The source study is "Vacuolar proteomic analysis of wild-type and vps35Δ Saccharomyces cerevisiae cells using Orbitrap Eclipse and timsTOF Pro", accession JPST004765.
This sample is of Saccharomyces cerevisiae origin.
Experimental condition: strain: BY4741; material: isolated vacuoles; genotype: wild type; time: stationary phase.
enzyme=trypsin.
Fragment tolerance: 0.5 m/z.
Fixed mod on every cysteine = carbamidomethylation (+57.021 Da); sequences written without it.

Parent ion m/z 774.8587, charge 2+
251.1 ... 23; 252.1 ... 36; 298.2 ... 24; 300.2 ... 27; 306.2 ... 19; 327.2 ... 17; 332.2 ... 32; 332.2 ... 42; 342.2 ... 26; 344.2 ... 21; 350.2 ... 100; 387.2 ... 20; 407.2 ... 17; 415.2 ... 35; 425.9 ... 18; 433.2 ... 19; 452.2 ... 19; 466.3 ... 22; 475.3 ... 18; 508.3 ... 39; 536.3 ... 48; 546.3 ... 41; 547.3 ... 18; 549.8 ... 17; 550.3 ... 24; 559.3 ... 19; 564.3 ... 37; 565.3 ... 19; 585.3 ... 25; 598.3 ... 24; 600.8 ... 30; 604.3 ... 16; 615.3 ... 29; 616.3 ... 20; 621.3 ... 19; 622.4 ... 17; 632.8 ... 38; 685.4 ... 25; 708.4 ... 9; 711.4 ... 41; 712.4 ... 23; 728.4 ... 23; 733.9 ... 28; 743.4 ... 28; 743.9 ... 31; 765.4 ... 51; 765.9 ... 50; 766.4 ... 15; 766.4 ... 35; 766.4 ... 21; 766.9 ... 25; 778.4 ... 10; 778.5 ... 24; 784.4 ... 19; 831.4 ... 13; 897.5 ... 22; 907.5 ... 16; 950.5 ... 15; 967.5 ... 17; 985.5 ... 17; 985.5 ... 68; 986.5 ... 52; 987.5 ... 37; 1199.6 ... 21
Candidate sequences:
  M(+15.99)TTTIGYGSLHAGSH: 99%
Mods: oxidation on M1 | Elemental formula: C65H101N19O23S | Monoisotopic mass: 1547.7038 Da | Precursor error: -0.6 ppm | Explained intensity: 42% | Backbone bonds with an ion: 7 of 14 | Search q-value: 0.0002 | Protein: Transketolase 1 (TKL1, P23254) | Residues: 246-260 | Observed mass: 1547.703 Da | Cleavage: one end was not made by the enzyme | Stretches of unproven order: M1-T3, G6-Y7, S9-L10, H11-A12, G13-H15
Annotation: 300.2 [y3+], 508.3 [y5+], 708.4 [y7+], 765.4 [y8+], 985.5 [y10+], 549.8 [y11++], 1199.6 [y12+], 350.2 [b3+], 564.3 [b5+], 784.4 [b7+], 967.5 [y10-H2O+], 332.2 [b3-H2O+], 433.2 [b4-H2O+], 546.3 [b5-H2O+], 536.3 [a5+], 604.3 [y6-NH3+ or b6-NH3+], 621.3 [b6+ or y6+], 765.9 [p-H2O++], 547.3 [b5-H2O+ isotope], 565.3 [b5+ isotope], 986.5 [y10+ isotope]